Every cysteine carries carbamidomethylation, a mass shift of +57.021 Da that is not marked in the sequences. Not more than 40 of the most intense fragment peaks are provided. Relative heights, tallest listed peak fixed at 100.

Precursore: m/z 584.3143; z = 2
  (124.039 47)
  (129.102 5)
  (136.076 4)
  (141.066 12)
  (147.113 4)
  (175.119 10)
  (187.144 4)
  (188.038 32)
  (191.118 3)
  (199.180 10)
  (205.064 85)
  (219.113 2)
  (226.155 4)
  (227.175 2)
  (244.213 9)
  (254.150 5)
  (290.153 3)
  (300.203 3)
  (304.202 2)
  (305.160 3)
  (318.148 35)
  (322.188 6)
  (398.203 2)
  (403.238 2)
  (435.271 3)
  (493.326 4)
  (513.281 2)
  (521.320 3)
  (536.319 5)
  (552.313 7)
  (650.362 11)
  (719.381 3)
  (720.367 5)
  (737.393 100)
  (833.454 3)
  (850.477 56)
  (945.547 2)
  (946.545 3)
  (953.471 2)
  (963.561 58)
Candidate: GM(ox)LISNTLFR (confidence 0.99)
Formula: C51H86N14O15S; Error: +1.9 ppm; Bond coverage: 8 of 9; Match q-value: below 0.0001; Neutral mass: 1166.614 Da
Peaks accounted for: 141.07 (b2-CH4SO), 175.12 (y1), 199.18 (int LI-CO), 205.06 (b2), 227.18 (int LI), 254.15 (b3-CH4SO), 290.15 (a3), 305.16 (y2-NH3), 318.15 (b3), 322.19 (y2), 435.27 (y3), 536.32 (y4), 552.31 (prec-CH4SO^2), 650.36 (y5), 719.38 (y6-H2O), 720.37 (y6-NH3), 737.39 (y6), 833.45 (y7-NH3), 850.48 (y7), 945.55 (y8-H2O), 963.56 (y8)

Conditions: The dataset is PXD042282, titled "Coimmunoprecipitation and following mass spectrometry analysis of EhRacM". This one is from Entamoeba histolytica HM-1:IMSS. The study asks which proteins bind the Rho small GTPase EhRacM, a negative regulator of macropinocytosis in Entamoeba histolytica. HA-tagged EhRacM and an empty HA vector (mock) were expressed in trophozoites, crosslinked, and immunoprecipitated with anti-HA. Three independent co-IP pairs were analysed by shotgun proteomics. Conditions of this sample: strain: HM-1:IMSS; material: trophozoites; genotype: HA-EhRacM overexpression; treatment: DSP crosslinking; medium: BIS medium; extract: anti-HA co-immunoprecipitation eluate. Protease: trypsin. Data were collected on Orbitrap Fusion Lumos.